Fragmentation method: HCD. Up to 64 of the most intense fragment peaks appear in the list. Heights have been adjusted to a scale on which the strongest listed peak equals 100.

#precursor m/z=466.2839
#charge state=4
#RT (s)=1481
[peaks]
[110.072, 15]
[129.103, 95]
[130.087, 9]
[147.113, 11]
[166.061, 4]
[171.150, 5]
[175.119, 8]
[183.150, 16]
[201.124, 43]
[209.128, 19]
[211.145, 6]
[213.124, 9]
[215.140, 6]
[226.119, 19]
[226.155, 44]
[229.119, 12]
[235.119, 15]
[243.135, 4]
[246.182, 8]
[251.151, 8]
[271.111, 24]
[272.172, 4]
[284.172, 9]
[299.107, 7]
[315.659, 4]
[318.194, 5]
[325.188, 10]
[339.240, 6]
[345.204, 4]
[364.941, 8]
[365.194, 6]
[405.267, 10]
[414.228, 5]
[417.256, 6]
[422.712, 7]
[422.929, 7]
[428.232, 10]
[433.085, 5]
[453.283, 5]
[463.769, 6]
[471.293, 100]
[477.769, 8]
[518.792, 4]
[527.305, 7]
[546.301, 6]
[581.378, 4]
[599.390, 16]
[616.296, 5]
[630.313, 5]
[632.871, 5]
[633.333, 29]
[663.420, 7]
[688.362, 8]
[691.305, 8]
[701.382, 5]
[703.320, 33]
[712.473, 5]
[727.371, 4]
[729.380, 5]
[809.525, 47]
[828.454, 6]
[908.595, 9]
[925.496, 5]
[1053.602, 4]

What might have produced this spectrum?
KPHLANGHVVPIKPQVK (99%)

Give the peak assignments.
110.072 is Imm-H, 129.103 is y1-H2O, 130.087 is y1-NH3, 147.113 is y1, 183.150 is int. PI-CO, 209.128 is b2-NH3, 211.145 is int. PI, 226.119 is int. PQ, 226.155 is b2, 235.119 is int. PH, 246.182 is y2, 251.151 is int. HL, 325.188 is int. PQV, 339.240 is int. PIK, 345.204 is b3-H2O, 405.267 is y7^2, 428.232 is b8^2, 453.283 is y4-H2O, 471.293 is y4, 477.769 is b9^2, 518.792 is b10-NH3^2, 527.305 is b10^2, 599.390 is y5, 663.420 is int. PIKPQV, 712.473 is y6, 809.525 is y7, 908.595 is y8, 1053.602 is b10